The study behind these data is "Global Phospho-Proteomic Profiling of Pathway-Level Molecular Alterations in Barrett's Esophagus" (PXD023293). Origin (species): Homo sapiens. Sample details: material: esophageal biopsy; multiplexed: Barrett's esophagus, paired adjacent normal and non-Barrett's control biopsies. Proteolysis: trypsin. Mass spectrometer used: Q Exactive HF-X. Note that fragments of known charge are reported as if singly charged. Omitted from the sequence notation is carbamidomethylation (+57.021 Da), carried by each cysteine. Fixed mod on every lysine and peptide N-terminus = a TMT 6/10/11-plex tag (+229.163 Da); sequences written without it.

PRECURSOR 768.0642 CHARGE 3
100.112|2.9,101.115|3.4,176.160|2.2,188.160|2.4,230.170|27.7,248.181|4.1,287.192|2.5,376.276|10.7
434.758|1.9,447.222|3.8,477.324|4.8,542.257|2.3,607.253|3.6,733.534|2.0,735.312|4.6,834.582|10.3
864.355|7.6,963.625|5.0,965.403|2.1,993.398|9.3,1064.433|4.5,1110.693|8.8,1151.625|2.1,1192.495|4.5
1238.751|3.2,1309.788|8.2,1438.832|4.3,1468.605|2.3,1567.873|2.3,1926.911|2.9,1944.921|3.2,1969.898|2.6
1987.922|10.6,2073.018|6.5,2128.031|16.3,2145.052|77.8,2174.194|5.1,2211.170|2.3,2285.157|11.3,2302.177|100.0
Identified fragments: 2302.177 is precursor; 230.170 is intact tag; 376.276 is y1; 834.582 is y3; 993.398 is b6; 1110.693 is y5; 1309.788 is y7; 864.355 is b5; 963.625 is y4; 735.312 is b4; 1192.495 is b8; 1064.433 is b7; 1438.832 is y8; 447.222 is b2; 607.253 is b3; 1238.751 is y6; 1926.911 is b12; 287.192 is b1; 1567.873 is y9; 1468.605 is b10; 965.403 is a6; 733.534 is y2
Proposed peptide: GCCQEEAQFETKK (99%)
PTMs: only the fixed ones; Formula: C89[13C]12H163N22[15N]3O31S2; Error: +0.3 ppm; Cleavages seen: 12 of 12; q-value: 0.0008; Protein match: Selenoprotein F (SELENOF, O60613); Protein positions: 72-84; Species: Homo sapiens; Observed mass: 2301.171 Da